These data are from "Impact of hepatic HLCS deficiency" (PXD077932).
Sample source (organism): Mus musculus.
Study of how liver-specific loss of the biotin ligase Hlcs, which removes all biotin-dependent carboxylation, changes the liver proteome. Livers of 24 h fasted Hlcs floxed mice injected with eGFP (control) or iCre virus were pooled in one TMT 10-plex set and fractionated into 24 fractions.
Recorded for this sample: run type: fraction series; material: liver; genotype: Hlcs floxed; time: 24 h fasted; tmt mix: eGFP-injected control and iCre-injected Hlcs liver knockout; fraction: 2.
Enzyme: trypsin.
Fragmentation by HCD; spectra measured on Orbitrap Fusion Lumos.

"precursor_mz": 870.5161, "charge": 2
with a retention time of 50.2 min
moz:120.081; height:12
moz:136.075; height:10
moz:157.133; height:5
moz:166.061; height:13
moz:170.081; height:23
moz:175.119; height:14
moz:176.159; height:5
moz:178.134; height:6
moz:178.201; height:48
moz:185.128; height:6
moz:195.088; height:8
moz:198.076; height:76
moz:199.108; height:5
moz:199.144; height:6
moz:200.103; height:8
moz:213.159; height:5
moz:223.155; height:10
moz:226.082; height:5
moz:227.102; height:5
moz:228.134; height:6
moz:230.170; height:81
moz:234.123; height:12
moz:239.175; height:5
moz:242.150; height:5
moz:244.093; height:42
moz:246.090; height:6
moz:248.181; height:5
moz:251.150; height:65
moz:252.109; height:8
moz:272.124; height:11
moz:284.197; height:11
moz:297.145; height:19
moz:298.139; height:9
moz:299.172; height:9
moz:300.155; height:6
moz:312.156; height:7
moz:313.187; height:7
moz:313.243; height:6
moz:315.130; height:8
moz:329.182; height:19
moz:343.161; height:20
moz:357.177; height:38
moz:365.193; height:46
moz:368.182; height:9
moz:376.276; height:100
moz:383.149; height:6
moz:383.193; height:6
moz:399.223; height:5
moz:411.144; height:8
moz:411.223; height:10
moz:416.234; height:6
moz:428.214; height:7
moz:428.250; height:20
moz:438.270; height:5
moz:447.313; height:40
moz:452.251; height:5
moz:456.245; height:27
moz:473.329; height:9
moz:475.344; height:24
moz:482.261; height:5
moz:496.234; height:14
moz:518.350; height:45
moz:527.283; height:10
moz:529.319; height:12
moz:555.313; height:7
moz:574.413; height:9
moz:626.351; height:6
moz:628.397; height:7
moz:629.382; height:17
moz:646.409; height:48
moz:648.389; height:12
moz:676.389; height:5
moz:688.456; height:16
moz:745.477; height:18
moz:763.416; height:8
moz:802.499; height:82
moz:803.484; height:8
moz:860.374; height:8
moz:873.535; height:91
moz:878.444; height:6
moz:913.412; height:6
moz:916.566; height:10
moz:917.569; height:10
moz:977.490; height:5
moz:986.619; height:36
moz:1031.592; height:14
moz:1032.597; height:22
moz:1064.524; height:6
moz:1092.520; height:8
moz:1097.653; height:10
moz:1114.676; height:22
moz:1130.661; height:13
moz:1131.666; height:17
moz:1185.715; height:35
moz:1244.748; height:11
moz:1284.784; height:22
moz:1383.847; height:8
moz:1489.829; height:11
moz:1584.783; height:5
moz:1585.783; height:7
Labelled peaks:
376.276 → y(1)
447.313 → y(2)
518.350 → y(3)
646.409 → y(4)
745.477 → y(5)
802.499 → y(6)
873.535 → y(7)
986.619 → y(8)
1114.676 → y(9)
1185.715 → y(10)
1284.784 → y(11)
1383.847 → y(12)
244.093 → b(3)
357.177 → b(4)
456.245 → b(5)
555.313 → b(6)
626.351 → b(7)
628.397 → y(4)-H2O
629.382 → y(4)-NH3
1097.653 → y(9)-NH3
226.082 → b(3)-H2O
329.182 → a(4)
428.250 → a(5)
157.133 → int(AL-CO)
185.128 → int(AL)
199.144 → int(VV)
200.103 → int(AQ)
213.159 → int(LV)
228.134 → int(VQ)
242.150 → int(QL)
284.197 → int(ALV)
299.172 → int(VAQ)
300.155 → int(DAL)
313.187 → int(AQL)
399.223 → int(DALV)
230.170 → whole tag
ID: GDALVVAQLAGVQAAK[TMT6plex] (very strong, 99%)
Mods: a TMT 6/10/11-plex tag on K16 | Monoisotopic mass: 1739.0144 Da | Mass error: +1.9 ppm | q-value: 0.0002 | Taxon: Mus musculus